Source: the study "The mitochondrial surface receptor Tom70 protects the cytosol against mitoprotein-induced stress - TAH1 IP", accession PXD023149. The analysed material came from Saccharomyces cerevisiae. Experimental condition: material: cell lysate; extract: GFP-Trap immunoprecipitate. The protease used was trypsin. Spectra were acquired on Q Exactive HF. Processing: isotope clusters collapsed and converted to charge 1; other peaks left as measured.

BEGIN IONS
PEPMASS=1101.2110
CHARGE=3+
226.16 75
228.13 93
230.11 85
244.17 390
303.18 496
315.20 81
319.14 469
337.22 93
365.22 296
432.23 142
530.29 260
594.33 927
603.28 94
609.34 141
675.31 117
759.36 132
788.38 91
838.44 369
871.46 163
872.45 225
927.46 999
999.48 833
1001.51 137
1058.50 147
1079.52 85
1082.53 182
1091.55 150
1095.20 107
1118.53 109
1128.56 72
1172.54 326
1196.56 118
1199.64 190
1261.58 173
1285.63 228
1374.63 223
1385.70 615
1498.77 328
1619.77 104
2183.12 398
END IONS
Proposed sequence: NGFIQSLKDDPSQSAN[+0.9840]VLGEAQKLNDSQAPK at M+1
Posterior probability: 0.40
Close rivals: NGFIQSLKDDPSQ[+0.9840]SAN[+0.9840]VLGEAQKLNDSQAPK, 0.20; NGFIQ[+0.9840]SLKDDPSQSANVLGEAQKLNDSQAPK at M+1, 0.10; NGFIQ[+0.9840]SLKDDPSQSAN[+0.9840]VLGEAQKLNDSQAPK, 0.05; another sequence or form, 0.25
Annotated peaks (best match): 226.16 is y2-H2O, 228.13 is int(LN), 244.17 is y2, 315.20 is y3, 319.14 is b3, 432.23 is b4, 530.29 is y5, 759.36 is y7, 871.46 is b8-NH3, 872.45 is y8, 927.46 is y18-NH3++, 1095.20 is parent-NH3+++, 1199.64 is y11, 1385.70 is y13, 1498.77 is y14, 2183.12 is y21